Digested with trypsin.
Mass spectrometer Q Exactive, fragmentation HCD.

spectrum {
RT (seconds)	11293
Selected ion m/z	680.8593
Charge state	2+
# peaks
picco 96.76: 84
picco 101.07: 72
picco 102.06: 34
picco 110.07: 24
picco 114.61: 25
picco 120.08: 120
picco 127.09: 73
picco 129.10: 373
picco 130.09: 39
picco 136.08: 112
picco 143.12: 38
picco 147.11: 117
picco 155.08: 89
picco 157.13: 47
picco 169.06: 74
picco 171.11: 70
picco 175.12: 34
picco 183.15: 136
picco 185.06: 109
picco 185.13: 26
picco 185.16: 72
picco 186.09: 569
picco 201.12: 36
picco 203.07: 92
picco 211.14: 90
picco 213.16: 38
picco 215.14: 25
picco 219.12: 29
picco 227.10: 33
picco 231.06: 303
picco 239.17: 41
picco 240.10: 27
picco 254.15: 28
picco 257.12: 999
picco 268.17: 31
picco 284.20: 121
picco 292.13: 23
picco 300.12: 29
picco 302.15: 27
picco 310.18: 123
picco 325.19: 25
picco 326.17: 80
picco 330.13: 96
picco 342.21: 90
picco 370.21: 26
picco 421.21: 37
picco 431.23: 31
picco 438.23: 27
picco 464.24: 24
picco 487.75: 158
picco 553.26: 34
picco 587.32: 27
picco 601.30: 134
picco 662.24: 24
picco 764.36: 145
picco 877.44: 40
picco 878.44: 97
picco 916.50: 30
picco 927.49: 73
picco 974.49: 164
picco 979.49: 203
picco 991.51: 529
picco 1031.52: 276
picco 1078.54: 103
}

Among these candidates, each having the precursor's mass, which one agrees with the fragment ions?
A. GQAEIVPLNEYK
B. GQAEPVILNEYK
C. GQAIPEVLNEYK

Answer: C, GQAIPEVLNEYK. Matched b and y ions stand at 5 for A, 5 for B and 7 for C.

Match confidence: very high, 99%
Identified fragments: Imm-Q at 101.07, Imm-E at 102.06, y1-H2O at 129.10, y1-NH3 at 130.09, Imm-Y at 136.08, y1 at 147.11, int AI-CO at 157.13, b2-NH3 at 169.06, int IP-CO at 183.15, int AI at 185.13, int VL-CO at 185.16, b2 at 186.09, int IP at 211.14, int VL at 213.16, int PE at 227.10, b3-NH3 at 240.10, b3 at 257.12, y2 at 310.18, int PEV at 326.17, a4 at 342.21, b4 at 370.21, y3-H2O at 421.21, y4 at 553.26, y8 at 991.51
Probably mixed in: DDVGPLYYQYK [z=2] - b2 at 231.06, b3 at 330.13, y3 at 438.23, y4 at 601.30, y5 at 764.36, y6 at 877.44, y7 at 974.49, y8 at 1031.52